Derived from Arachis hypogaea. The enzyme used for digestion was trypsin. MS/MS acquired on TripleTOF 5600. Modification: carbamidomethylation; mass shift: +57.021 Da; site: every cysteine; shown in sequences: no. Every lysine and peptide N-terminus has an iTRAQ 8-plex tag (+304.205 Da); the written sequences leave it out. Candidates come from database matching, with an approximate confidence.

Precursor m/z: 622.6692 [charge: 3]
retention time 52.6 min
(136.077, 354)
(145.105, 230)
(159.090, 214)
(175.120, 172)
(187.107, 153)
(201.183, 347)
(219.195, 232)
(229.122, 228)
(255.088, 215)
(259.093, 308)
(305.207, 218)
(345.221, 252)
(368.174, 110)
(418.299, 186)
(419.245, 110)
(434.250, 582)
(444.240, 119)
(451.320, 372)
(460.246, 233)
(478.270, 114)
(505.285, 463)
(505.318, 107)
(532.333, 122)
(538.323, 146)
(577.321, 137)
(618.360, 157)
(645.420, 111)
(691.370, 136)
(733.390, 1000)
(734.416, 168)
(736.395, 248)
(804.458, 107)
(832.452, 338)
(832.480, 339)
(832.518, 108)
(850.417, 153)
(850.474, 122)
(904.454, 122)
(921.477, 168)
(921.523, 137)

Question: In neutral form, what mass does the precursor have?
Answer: The m/z less the proton mass (1.00728), all multiplied by 3, is 1864.986 Da.

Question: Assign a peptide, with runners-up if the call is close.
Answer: EAIDVLANIYDVAR
Assignment confidence: high

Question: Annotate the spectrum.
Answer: 136.077 imm Y | 175.120 y(1) | 305.207 cleaved tag | 345.221 y(3) | 434.250 b(1) | 460.246 y(4) | 505.285 b(2) | 618.360 b(3) | 733.390 b(4) | 736.395 y(6) | 832.480 b(5) | 850.417 y(7) | 904.454 y(8)-NH3 | 921.477 y(8)

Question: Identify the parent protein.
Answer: Inositol transporter (Ahy_B09g099464, A0A444XUQ5), residues 227 to 240; it is shared, with other genes numbering 1.